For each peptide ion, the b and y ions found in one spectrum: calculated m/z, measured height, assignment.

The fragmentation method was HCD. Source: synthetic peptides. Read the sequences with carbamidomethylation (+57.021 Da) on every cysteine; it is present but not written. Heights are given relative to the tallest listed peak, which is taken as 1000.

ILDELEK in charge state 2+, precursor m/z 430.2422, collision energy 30
147.113;230 = y1
227.175;120 = b2
276.155;180 = y2
342.202;10 = b3
389.239;150 = y3
471.245;30 = b4
518.282;150 = y4
633.309;1000 = y5
746.393;660 = y6

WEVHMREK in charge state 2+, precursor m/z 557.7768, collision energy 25
147.113;105 = y1
276.155;26 = y2
316.129;921 = b2
350.682;211 = y5²⁺
400.216;1000 = y6²⁺
415.198;184 = b3
432.257;158 = y3
464.737;395 = y7²⁺
484.724;132 = b7²⁺
552.257;158 = b4
563.297;447 = y4
683.297;53 = b5
700.356;895 = y5
799.424;1000 = y6
839.398;53 = b6
928.467;211 = y7
968.441;132 = b7

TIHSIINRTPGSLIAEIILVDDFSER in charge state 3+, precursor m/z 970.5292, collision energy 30
175.119;170 = y1
215.139;50 = b2
304.162;40 = y2
352.198;400 = b3
391.194;20 = y3
439.230;150 = b4
468.275;60 = b8²⁺
518.799;50 = b9²⁺
538.262;270 = y4
552.314;90 = b5
595.836;40 = b11²⁺
639.352;330 = b12²⁺
653.289;340 = y5
665.398;90 = b6
695.894;410 = b13²⁺
752.436;330 = b14²⁺
768.316;390 = y6
779.441;50 = b7
787.954;390 = b15²⁺
852.476;1000 = b16²⁺
867.384;770 = y7
909.018;320 = b17²⁺
935.542;70 = b8
965.560;160 = b18²⁺
980.468;830 = y8
1022.102;60 = b19²⁺
1036.590;200 = b9
1093.552;700 = y9
1123.095;70 = y20²⁺
1179.637;150 = y21²⁺
1206.636;270 = y10
1236.179;70 = y22²⁺
1277.696;40 = b12
1279.695;200 = y23²⁺
1335.679;230 = y11
1348.224;70 = y24²⁺
1390.780;70 = b13
1406.716;230 = y12
1503.864;20 = b14
1519.800;30 = y13